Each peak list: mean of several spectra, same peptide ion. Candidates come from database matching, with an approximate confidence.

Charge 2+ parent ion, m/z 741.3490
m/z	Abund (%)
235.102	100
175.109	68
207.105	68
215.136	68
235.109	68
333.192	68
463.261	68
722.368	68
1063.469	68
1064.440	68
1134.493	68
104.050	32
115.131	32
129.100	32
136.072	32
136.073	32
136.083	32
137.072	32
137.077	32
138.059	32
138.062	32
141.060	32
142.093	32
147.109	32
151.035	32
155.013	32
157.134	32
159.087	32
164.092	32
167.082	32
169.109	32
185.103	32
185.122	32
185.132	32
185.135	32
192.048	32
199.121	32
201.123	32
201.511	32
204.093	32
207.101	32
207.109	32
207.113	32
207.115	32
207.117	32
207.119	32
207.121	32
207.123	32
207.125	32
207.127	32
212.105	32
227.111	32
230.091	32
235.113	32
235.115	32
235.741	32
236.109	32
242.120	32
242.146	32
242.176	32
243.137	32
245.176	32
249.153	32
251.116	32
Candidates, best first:
- AYLAGTDGAAEEWK - 0.90
Formula: C66H96N16O23; Monoisotopic mass: 1480.6834 Da; Cleavages seen: 5 of 13
Annotation:
129.100: y1-H2O
136.073: imm. Y
147.109: y1
207.113: a2
235.109: b2
333.192: y2
1063.469: y10
1134.493: y11

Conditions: Sample from Zea mays. For these spectra the fragmentation method was CID.